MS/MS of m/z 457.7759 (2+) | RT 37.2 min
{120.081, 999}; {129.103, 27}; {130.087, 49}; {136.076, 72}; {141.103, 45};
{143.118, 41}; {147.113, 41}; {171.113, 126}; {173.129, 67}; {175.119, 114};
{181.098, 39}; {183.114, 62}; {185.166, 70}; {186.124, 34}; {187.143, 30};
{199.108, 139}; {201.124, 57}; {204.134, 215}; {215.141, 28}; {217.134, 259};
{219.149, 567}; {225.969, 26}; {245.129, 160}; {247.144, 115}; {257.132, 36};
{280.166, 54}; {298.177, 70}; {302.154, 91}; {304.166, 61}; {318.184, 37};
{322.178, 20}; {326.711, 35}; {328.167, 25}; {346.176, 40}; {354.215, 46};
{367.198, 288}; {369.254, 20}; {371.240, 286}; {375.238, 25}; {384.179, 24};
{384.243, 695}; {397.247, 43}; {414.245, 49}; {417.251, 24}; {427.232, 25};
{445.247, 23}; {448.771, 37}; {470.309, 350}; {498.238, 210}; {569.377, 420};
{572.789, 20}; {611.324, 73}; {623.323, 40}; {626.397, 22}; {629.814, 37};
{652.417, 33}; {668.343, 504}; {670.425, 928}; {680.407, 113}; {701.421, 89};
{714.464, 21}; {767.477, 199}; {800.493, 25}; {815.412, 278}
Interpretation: FPTVVPVR
How sure: secure, 99%
Formula: C44H71N11O10
Calculated monoisotopic mass: 913.5385 Da
Mass error: -1.4 ppm
Bonds covered: 6 of 7
Stretches of unproven order: P6-V7
Peak identities: 120.081 [immonium F] | 171.113 [internal PT-28] | 173.129 [internal TV-28] | 175.119 [y1] | 181.098 [internal PT-18] | 183.114 [internal TV-18] | 199.108 [internal PT] | 201.124 [internal TV] | 217.134 [a2] | 245.129 [b2] | 280.166 [internal PTV-18] | 298.177 [internal PTV] | 318.184 [a3] | 326.711 [y6-18^2] | 328.167 [b3-18] | 346.176 [b3] | 354.215 [y3-17] | 371.240 [y3] | 375.238 [y7-18^2] | 384.243 [y7^2] | 397.247 [internal PTVV] | 417.251 [a4] | 427.232 [b4-18] | 445.247 [b4] | 448.771 [precursor-18^2] | 470.309 [y4] | 569.377 [y5] | 652.417 [y6-18] | 670.425 [y6] | 767.477 [y7]

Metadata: Taxon: Scophthalmus maximus. Sample details: material: liver lipid droplets; time: 48 hours post-injection; treatment: PBS injection (control). The digestion used trypsin. Note that the data were acquired on Q Exactive HF with HCD fragmentation.